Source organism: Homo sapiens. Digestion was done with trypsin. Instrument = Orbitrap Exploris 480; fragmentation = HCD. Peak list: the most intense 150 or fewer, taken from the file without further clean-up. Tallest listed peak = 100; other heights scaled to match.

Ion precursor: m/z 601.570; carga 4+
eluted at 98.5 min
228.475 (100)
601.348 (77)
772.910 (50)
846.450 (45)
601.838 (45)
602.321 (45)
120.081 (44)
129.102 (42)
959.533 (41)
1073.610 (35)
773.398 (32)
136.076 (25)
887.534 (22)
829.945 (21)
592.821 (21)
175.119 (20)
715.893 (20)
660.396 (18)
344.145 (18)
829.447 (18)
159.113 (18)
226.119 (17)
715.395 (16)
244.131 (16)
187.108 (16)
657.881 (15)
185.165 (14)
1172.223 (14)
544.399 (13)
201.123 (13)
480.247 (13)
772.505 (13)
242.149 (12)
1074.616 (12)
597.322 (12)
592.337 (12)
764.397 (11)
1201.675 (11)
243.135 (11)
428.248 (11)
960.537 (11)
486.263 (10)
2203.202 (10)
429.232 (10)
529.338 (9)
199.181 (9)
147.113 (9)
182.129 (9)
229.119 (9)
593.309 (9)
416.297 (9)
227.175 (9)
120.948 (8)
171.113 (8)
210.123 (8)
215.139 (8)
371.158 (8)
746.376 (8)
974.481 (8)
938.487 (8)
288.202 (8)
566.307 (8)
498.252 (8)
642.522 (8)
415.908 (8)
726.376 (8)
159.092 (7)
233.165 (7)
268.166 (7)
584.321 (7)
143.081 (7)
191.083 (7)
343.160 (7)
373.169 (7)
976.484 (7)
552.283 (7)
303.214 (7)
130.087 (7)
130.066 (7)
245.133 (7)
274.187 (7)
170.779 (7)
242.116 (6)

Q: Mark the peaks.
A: 129.102 [y1-H2O]; 130.087 [y1-NH3]; 147.113 [y1]; 159.092 [imm(W)]; 159.113 [a2]; 187.108 [b2]; 268.166 [b3-H2O]; 303.214 [y2]; 344.145 [internal-IDD]; 416.297 [y3]; 429.232 [internal-SVLE]; 544.399 [y4]; 592.337 [y9-H2O^2+]; 592.821 [y9-NH3^2+]; 657.881 [y10^2+]; 715.395 [y11^2+]; 715.893 [y11^2+ M+1]; 746.376 [b7]; 764.397 [y12-NH3^2+]; 772.505 [y6]; 772.910 [y12^2+]; 829.447 [y13^2+]; 829.945 [y13^2+ M+1]; 887.534 [y7]; 938.487 [y15^2+]; 974.481 [b9]; 1073.610 [y8]; 1074.616 [y8 M+1]; 1201.675 [y9]

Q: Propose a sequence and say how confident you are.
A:
  VSVLESMIDDLQWDIDKIRK: secure, 99%

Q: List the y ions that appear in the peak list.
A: y1, y2, y3, y4, y6, y7, y8, y9, y10, y11, y12, y13 and y15.

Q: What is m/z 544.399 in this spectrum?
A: That peak, m/z 544.399, is y4: the last 4 residues (KIRK), charge 1+.